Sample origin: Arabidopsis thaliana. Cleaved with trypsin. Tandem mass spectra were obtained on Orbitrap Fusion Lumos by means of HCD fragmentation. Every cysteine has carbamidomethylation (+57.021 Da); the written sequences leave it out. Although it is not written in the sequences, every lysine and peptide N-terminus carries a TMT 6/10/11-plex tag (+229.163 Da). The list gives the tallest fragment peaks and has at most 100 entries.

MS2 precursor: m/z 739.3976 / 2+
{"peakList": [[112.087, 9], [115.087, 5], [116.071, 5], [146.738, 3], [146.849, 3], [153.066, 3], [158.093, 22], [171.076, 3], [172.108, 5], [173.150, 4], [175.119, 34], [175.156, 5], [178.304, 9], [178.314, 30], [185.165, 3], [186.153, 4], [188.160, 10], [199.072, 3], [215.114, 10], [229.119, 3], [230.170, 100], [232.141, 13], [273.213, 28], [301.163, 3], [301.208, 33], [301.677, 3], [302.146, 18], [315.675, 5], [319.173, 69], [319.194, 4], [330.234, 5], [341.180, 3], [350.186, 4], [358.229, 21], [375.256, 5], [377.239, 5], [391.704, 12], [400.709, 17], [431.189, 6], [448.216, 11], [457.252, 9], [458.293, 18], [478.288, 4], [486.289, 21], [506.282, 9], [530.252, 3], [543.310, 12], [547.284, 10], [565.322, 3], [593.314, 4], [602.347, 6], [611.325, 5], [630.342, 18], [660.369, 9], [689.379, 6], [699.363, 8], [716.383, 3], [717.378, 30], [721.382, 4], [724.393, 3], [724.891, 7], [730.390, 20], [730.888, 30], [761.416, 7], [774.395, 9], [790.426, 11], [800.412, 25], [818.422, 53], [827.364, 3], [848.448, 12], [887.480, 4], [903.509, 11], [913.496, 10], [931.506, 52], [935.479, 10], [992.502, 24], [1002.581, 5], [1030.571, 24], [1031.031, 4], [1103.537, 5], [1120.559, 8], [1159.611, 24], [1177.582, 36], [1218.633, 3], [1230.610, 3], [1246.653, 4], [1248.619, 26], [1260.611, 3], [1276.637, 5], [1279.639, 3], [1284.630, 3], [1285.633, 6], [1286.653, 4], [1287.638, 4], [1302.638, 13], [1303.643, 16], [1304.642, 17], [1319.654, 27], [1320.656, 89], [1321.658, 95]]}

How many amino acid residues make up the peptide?
Peptide length = 13 residues.

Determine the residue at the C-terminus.
R, that is, arginine.

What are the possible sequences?
AGQGSSTLVESGR [confident, 99%]

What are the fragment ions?
230.170 intact tag, 319.173 y_3, 818.422 b_7, 931.506 b_8, 1177.582 y_12, 175.119 y_1, 301.208 b_1, 717.378 b_6, 730.888 p-17^2, 273.213 a_1, 800.412 b_7-18, 992.502 y_10, 1030.571 b_9, 1159.611 b_10, 158.093 y_1-17, 486.289 b_3, 358.229 b_2, 730.390 p-18^2, 302.146 y_3-17, 458.293 a_3, 630.342 b_5, 232.141 y_2, 848.448 y_8, 543.310 b_4, 790.426 a_7, 903.509 a_8, 448.216 y_4, 547.284 y_5, 913.496 b_8-18, 215.114 y_2-17, 935.479 y_9, 660.369 y_6, 112.087 imm. R-17, 1120.559 y_11, 699.363 b_6-18, 761.416 y_7, 602.347 a_5, 431.189 y_4-17, 689.379 a_6, 1002.581 a_9, 330.234 a_2, 1103.537 y_11-17, 1286.653 b_12-17, 1246.653 b_11, 229.119 internal VE, 301.163 y_3-18, 530.252 y_5-17

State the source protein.
Ribosomal protein L25/Gln-tRNA synthetase, anti-codon-binding domain-containing protein (MUD21.12, Q9FKZ4), residues 113 to 125; it is shared, with other genes numbering 1.